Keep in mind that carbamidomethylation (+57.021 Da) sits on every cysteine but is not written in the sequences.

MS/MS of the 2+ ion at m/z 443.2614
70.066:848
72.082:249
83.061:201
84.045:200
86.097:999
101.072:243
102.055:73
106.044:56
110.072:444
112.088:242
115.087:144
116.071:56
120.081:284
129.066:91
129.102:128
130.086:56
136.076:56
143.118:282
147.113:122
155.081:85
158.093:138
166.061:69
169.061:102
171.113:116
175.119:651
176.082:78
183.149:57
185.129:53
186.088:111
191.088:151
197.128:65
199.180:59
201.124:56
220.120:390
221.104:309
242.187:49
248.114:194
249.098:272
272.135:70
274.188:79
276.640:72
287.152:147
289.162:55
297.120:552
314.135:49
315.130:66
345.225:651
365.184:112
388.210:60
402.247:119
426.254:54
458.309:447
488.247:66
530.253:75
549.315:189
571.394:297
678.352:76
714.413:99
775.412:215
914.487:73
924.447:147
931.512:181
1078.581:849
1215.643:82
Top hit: EGQLIAVR
Assignment confidence: 99%
Lower-ranked matches: none in contention
Mods: none | Chemical formula: C38H68N12O12 | Calculated mass: 884.5080 Da | Error: +0.3 ppm | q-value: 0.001 | Protein's organism: Streptomyces rimosus | Measured neutral mass: 884.508 Da | Order not shown by the fragments: E1-Q3
Peaks accounted for: 72.082 imm. V, 84.045 imm. E-H2O, 86.097 imm. L/I, 101.072 imm. Q, 102.055 a1, 112.088 imm. R-NH3, 158.093 y1-NH3, 169.061 b2-H2O, 175.119 y1, 274.188 y2, 297.120 b3-H2O, 315.130 b3, 345.225 y3, 458.309 y4, 571.394 y5

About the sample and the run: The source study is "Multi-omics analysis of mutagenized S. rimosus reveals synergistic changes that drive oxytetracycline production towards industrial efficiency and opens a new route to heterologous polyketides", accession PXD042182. Sample origin: Streptomyces rimosus subsp. rimosus. The sample: material: cells. Digested with trypsin. Mass spectrometer: Q Exactive HF. Fragment m/z values are singly charged equivalents where a charge could be assigned, and as recorded otherwise.